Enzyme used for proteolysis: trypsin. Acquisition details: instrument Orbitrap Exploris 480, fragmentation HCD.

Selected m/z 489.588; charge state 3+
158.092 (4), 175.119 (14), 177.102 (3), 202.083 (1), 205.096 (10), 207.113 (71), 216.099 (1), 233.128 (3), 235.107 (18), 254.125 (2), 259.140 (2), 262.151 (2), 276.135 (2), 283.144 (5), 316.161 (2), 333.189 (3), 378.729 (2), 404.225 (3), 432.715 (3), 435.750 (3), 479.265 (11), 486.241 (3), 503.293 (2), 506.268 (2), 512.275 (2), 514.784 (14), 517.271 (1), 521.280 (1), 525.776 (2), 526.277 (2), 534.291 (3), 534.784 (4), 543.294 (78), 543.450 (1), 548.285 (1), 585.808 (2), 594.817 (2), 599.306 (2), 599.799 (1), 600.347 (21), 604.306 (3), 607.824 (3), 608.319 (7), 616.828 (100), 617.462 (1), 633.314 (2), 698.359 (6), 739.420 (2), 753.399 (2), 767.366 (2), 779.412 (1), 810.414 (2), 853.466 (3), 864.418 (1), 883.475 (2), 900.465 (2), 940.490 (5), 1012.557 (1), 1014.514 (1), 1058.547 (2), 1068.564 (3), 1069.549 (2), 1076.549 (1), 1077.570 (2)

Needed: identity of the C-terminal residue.
Arginine, written R.

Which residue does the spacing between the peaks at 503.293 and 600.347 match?
The match is proline (P): gap 97.054, residue mass 97.053.

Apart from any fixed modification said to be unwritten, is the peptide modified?
The answer is no.

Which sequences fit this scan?
AYFGASNRPVAGTR, 99%

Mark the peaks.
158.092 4 y1-NH3
175.119 14 y1
177.102 3 internal FG-CO
202.083 1 internal SN
205.096 10 internal FG
207.113 71 a2
216.099 1 internal GAS
233.128 3 n/a
235.107 18 b2
254.125 2 n/a
259.140 2 y2-NH3
262.151 2 n/a
276.135 2 internal FGA
283.144 5 n/a
316.161 2 y3-NH3
333.189 3 y3
378.729 2 y7++
404.225 3 y4
432.715 3 n/a
435.750 3 y8++
479.265 11 y9++
486.241 3 n/a
503.293 2 y5
506.268 2 y10-NH3++
512.275 2 n/a
514.784 14 y10++
517.271 1 n/a
521.280 1 n/a
525.776 2 n/a
526.277 2 n/a
534.291 3 y11-H2O++
534.784 4 y11-NH3++
543.294 78 y11++
543.450 1 n/a
548.285 1 n/a
585.808 2 n/a
594.817 2 n/a
599.306 2 n/a
599.799 1 n/a
600.347 21 y6
604.306 3 n/a
607.824 3 y12-H2O++
608.319 7 y12-NH3++
616.828 100 y12++
617.462 1 n/a
633.314 2 n/a
698.359 6 y13++
739.420 2 y7-NH3
753.399 2 n/a
767.366 2 n/a
779.412 1 n/a
810.414 2 n/a
853.466 3 y8-NH3
864.418 1 n/a
883.475 2 n/a
900.465 2 n/a
940.490 5 y9-NH3
1012.557 1 n/a
1014.514 1 n/a
1058.547 2 n/a
1068.564 3 n/a
1069.549 2 n/a
1076.549 1 n/a
1077.570 2 n/a

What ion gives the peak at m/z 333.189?
For m/z 333.189, the assignment is y3: the last 3 residues (GTR), charge 1+.

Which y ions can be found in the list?
y1, y3, y4, y5, y6, y7, y8, y9, y10, y11, y12 and y13.